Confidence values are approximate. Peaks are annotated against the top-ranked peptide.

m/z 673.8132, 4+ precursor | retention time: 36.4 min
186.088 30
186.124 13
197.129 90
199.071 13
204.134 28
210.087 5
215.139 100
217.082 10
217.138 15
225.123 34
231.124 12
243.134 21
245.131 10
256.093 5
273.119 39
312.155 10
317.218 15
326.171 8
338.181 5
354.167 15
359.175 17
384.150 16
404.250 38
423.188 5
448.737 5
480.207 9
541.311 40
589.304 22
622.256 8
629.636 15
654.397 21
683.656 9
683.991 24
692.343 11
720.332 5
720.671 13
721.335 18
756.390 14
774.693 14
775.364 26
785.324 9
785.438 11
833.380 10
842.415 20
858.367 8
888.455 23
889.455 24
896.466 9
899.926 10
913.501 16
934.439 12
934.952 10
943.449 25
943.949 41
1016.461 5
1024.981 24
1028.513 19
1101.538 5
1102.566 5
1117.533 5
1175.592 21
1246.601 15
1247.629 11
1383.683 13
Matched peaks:
204.134: y2 +GK
317.218: y3 +L
404.250: y4 +S
541.311: y5 +H
654.397: y6 +L
785.438: y7 +M
913.501: y8 +Q
1028.513: y9 +D
1175.592: y10 +F
1246.601: y11 +A
1383.683: y12 +H
692.343: y12++
756.390: y13++ +K
842.415: y15++ +GD
899.926: y16++ +D
943.449: y17++ +S
1024.981: y18++ +Y
683.656: y18+++
1117.533: y20++ +GQ
243.134: b2 +EL
186.124: y2-H2O
896.466: y8-NH3
448.737: y8-NH3++
934.439: y17-H2O++
1016.461: y18-NH3++
225.123: b2-H2O
354.167: b3-H2O
215.139: a2
186.088: GQ internal
199.071: ES-H2O internal
217.082: ES internal
273.119: SGQ internal
338.181: LHS internal
943.949: y17++ 13C
Top candidate: ELESGQYSDGDKHAFDQMLHSLGK (confidence 99%)
Molecular formula: C115H174N32O41S; Calculated mass: 2691.2235 Da; Precursor error: +0.1 ppm; Explained intensity: 61%; Order not shown by the fragments: E1-L2, E3-S4, G5-Q6, G10-D11, G23-K24
Apparently also in the isolation window: IMNVLGEPVDMK/2 at m/z 673.35, with b2 245.131, b3 359.175, y5 589.304, y7 775.364, y8 888.455

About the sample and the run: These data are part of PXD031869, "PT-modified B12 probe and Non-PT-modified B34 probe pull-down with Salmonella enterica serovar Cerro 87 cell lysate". Sample organism: Salmonella enterica subsp. enterica serovar Cerro. The sample: strain: Cerro 87; material: cell lysate pull-down; medium: LB; treatment: PT-modified DNA probe B12 pull-down. Digest: trypsin. Instrument | Q Exactive.